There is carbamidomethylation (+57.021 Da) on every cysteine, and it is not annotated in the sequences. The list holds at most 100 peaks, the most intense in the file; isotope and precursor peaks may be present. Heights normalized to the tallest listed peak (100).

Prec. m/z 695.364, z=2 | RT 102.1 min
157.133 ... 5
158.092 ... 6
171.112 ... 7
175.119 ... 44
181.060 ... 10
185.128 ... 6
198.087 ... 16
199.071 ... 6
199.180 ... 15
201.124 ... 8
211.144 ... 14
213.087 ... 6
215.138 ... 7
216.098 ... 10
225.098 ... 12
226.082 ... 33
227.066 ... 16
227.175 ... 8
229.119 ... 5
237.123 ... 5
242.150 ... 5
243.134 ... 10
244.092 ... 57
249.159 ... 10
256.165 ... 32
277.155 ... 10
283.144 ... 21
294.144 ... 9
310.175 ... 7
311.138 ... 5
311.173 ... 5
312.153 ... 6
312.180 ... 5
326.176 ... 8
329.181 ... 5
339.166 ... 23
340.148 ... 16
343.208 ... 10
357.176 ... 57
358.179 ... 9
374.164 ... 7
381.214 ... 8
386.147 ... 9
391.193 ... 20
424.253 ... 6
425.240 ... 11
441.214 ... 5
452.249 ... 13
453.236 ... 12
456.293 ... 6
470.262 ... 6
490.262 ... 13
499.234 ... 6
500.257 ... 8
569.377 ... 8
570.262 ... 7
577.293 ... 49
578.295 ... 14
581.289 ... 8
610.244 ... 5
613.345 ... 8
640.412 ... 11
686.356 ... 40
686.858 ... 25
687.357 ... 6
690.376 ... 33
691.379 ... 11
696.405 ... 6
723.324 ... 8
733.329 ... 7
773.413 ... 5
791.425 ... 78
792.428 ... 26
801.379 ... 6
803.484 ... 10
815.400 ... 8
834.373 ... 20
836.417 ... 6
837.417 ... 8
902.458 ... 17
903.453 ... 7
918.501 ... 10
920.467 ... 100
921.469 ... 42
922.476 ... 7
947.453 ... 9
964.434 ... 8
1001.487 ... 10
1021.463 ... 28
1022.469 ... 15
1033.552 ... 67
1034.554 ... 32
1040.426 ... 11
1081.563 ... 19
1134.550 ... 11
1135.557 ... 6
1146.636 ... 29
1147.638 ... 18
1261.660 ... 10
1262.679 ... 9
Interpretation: QDLLETLSVSER, probability 99%
PTMs: none
Molecular formula: C58H100N16O23
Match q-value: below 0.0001
Source protein: Lon protease (lon, Q5LQ83)
Organism: Ruegeria pomeroyi
Neutral mass: 1388.713 Da
Residues whose order the peaks leave open: S10-E11
Peak annotations:
158.092,y1-NH3+
175.119,y1+
199.180,LL-CO internal
201.124,LS internal
215.138,TL internal
216.098,a2+
226.082,b2-H2O+
227.066,b2-NH3+
227.175,LL internal
229.119,DL internal
243.134,LE internal
244.092,b2+
329.181,a3+
339.166,b3-H2O+
340.148,b3-NH3+
357.176,b3+
358.179,b3+ isotope
374.164,y3-NH3+
391.193,y3+
452.249,b4-H2O+
453.236,b4-NH3+
470.262,b4+
490.262,y4+
577.293,y5+
578.295,y5+ isotope
581.289,b5-H2O+
686.356,precursor-H2O++
686.858,precursor-H2O++ isotope
687.357,precursor-H2O++ 2nd isotope
690.376,y6+
691.379,y6+ isotope
773.413,y7-H2O+
791.425,y7+
792.428,y7+ isotope
902.458,y8-H2O+
903.453,y8-H2O+ isotope
920.467,y8+
921.469,y8+ isotope
922.476,y8+ 2nd isotope
1033.552,y9+
1034.554,y9+ isotope
1146.636,y10+
1147.638,y10+ isotope
1261.660,y11+
Likely co-fragmented peptide: SHPCQIMADVLTYEEHR/3 at m/z 695.99, with b2+ 225.098, y2+ 312.180, y4+ 570.262, b6+ 723.324, y5+ 733.329, y6+ 834.373, y7+ 947.453, b9+ 1040.426

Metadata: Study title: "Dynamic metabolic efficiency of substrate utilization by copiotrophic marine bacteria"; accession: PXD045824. Organisms in this study: Alteromonas macleodii and Ruegeria pomeroyi DSS-3. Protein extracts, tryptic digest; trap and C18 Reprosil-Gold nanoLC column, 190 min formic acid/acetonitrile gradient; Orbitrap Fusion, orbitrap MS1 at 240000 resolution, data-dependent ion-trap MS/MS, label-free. The sample: strain: DSS-3; material: cells; medium: acetate. The digestion used trypsin. These spectra were measured on Orbitrap Fusion.